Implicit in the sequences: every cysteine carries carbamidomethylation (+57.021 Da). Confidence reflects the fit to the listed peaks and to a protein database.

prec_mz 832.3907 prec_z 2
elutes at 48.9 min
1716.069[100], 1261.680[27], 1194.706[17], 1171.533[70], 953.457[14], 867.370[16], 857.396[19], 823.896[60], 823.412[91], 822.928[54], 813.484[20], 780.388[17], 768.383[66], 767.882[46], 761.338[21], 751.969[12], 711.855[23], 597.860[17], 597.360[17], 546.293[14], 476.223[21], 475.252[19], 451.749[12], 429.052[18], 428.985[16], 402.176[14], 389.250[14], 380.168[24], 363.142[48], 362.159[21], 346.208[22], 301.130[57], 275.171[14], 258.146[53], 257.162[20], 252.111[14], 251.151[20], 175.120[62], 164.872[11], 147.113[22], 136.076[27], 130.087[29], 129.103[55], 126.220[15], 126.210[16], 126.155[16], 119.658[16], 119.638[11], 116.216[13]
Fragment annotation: 147.113 y1+ +K; 275.171 y2+ +Q; 346.208 y3+ +A; 475.252 y4+ +E; 546.293 y5+ +A; 780.388 y7+ +YA; 1171.533 y10+ +FDE; 380.168 b3+ +QNH; 129.103 y1-H2O+; 130.087 y1-NH3+; 257.162 y2-H2O+; 258.146 y2-NH3+; 362.159 b3-H2O+; 363.142 b3-NH3+; 476.223 b4-NH3+; 867.370 b7-NH3+; 136.076 imm Y
Peptide: QNHLFDEYAAEAQK
Assignment confidence: confident
Monoisotopic mass: 1662.7638 Da | Backbone bonds with an ion: 8 of 13 | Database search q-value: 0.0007 | Stretches of unproven order: Q1-H3, F5-E7, Y8-A9

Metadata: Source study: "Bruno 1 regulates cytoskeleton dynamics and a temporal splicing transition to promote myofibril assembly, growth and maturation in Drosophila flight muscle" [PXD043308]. organism=Drosophila melanogaster. Sample details: material: flight muscle. Proteins were cut into peptides with trypsin. Instrument: Q Exactive HF (fragmentation by HCD).